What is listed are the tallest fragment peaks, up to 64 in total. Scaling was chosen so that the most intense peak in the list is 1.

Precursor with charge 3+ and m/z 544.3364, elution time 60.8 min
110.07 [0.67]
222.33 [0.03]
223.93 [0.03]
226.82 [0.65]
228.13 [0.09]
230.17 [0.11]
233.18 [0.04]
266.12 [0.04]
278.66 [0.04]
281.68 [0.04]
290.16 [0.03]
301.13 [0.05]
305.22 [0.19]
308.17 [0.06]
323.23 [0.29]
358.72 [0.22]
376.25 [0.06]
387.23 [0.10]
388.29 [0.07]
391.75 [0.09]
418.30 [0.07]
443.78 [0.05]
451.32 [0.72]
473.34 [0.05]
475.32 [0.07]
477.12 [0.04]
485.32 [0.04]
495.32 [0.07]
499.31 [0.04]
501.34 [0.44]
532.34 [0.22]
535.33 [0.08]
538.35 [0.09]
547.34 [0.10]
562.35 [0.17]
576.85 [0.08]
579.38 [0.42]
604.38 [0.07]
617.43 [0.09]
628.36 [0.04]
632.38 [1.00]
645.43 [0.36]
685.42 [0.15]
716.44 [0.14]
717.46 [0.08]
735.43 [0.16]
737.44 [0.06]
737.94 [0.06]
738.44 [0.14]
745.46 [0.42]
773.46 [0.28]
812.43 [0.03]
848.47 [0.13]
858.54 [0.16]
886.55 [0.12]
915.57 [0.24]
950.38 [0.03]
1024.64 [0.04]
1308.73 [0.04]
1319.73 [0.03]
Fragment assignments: y(1) (451.32); y(2) (579.38); y(3) (716.44); y(3)++ (358.72); y(4) (773.46); y(4)++ (387.23); y(5) (886.55); y(5)++ (443.78); b(2) (501.34); b(3) (632.38); b(4) (745.46); b(5) (858.54); b(6) (915.57); y(2)-NH3 (562.35); y(2)-NH3++ (281.68); a(2) (473.34); a(3) (604.38); a(4) (717.46); internal HQ (266.12); internal IGH (308.17); imm. H (110.07); tag ion (305.22)
Proposed peptide: (tmtpro)-PVMIIGHQK(tmtpro)
Posterior probability: 0.99
Formula: C62[13C]14H129N15[15N]4O17S
Theoretical neutral mass: 1629.9886 Da
Explained intensity: 60%
Cleavages seen: 7 of 8
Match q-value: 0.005
Measured neutral mass: 1629.987 Da

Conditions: enzyme=trypsin. Instrument = Orbitrap Fusion Lumos.